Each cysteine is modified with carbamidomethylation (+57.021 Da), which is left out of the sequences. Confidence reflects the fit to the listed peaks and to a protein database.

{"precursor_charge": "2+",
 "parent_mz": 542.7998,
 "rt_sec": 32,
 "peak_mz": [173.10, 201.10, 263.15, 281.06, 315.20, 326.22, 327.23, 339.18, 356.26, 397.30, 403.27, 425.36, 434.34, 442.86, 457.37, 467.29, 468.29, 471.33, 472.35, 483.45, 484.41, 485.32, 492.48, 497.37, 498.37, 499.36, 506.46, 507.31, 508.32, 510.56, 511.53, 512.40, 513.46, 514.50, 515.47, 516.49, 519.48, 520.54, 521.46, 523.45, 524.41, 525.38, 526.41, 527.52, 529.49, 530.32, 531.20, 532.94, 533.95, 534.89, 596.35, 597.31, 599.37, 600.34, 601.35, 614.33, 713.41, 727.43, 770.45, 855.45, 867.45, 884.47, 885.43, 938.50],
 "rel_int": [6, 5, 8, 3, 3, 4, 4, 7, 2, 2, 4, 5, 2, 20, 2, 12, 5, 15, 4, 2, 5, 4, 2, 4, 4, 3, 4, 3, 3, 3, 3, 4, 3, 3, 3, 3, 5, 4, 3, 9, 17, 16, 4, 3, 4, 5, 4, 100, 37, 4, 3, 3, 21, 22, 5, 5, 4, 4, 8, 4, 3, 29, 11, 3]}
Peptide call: TVNGLEPVQK [0.99]
Modifications: none; Molecular formula: C47H81N13O16; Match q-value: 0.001; Observed mass: 1083.585 Da; Residues whose order the peaks leave open: T1-V2, P7-Q9
Assigned peaks:
mz,ion
173.10,a2
201.10,b2
315.20,b3
356.26,y3-H2O
442.86,y8^2+
467.29,b5-H2O
471.33,y4
472.35,y4 13C
485.32,b5
596.35,b6-H2O
600.34,y5
601.35,y5 13C
614.33,b6
713.41,y6
770.45,y7
867.45,y8-NH3
884.47,y8
885.43,y8 13C
938.50,b9

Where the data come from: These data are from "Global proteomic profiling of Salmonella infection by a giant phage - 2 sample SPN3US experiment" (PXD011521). Cells pelleted and boiled in SDS buffer; SDS-PAGE with six gel slices per lane; TCEP reduction, iodoacetamide alkylation, trypsin digestion; label-free HPLC-ESI-MS/MS on an LTQ Orbitrap Velos Pro. The proteins had been digested by trypsin. Analysis was carried out on LTQ Orbitrap Velos. Fragment tolerance: 0.5 m/z.